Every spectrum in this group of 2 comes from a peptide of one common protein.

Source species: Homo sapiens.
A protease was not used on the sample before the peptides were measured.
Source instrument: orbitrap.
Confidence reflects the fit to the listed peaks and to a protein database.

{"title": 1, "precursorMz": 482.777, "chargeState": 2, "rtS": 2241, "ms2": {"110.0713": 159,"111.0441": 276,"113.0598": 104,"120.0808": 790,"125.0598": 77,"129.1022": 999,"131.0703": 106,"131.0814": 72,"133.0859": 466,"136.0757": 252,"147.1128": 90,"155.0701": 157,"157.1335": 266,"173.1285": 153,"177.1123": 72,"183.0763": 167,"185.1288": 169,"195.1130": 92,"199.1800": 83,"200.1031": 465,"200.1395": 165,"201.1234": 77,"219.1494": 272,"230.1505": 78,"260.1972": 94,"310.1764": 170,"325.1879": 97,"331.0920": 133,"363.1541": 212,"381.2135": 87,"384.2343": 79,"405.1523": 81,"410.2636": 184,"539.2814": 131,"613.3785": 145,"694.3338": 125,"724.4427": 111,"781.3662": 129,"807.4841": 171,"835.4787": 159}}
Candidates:
1. AQLIASAKY: 98%
Fragment assignments: 136.08 -> immonium Y; 183.08 -> b_2-17; 200.10 -> b_2; 310.18 -> y_2; 381.21 -> y_3; 539.28 -> y_5

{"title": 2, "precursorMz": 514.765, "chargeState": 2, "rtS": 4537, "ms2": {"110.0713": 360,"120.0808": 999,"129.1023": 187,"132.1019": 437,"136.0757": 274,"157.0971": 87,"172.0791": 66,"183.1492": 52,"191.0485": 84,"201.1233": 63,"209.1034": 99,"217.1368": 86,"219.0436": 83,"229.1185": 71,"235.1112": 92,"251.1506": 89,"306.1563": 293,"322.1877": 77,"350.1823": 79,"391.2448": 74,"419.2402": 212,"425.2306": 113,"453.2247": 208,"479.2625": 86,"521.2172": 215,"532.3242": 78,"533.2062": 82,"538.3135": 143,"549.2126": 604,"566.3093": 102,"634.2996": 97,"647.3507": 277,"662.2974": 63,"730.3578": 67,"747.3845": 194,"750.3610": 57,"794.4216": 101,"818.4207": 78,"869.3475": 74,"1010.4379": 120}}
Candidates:
1. FPAHILDCL: 99%
Fragment assignments: 110.07 -> immonium H; 120.08 -> immonium F; 132.10 -> y_1; 217.14 -> a_2; 235.11 -> y_2; 306.16 -> internal PAH; 322.19 -> internal AHI; 419.24 -> internal PAHI; 425.23 -> a_4; 453.22 -> b_4; 479.26 -> internal HILD; 532.32 -> internal PAHIL; 538.31 -> a_5; 566.31 -> b_5; 647.35 -> internal PAHILD; 794.42 -> b_7

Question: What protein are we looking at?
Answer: E3 ubiquitin-protein ligase RNF213 (RNF213, Q63HN8).